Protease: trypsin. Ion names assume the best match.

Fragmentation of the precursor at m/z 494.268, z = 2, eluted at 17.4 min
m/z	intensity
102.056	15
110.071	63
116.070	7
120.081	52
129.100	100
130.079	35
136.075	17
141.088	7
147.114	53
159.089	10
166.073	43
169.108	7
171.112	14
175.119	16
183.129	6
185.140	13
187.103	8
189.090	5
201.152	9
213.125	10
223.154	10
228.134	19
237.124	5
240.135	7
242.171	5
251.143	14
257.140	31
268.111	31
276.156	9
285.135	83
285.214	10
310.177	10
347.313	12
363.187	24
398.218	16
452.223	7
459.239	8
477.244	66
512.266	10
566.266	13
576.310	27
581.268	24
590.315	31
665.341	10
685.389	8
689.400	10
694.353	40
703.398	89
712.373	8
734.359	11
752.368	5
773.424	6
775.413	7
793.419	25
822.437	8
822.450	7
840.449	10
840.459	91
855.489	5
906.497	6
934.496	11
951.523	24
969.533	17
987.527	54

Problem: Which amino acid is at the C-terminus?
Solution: It is lysine (K).

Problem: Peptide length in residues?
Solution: Its length is 8 residues.

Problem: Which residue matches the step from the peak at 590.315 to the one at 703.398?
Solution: A gap of 113.083 fits leucine or isoleucine (L/I), residue mass 113.084.

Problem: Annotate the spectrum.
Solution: y1 +K at 147.114; y2 +E at 276.156; y3 +S at 363.187; y5 +NL at 590.315; y6 +L at 703.398; y7 +H at 840.459; b2 +FH at 285.135; b3 +L at 398.218; b4 +N at 512.266; b6 +LS at 712.373; y4-NH3 at 459.239; y6-H2O at 685.389; y7-H2O at 822.450; a2 at 257.140; parent at 987.527; int. LN at 228.134; immonium E at 102.056; immonium H at 110.071; immonium F at 120.081

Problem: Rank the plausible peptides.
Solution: FHLNLSEK
ID confidence: secure, 99%

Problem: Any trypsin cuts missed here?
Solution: There are none.

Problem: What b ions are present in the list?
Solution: b2, b3, b4 and b6.

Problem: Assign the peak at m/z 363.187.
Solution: The ion y3 gives the peak at m/z 363.187; it corresponds to the last 3 residues (SEK), charge 1+.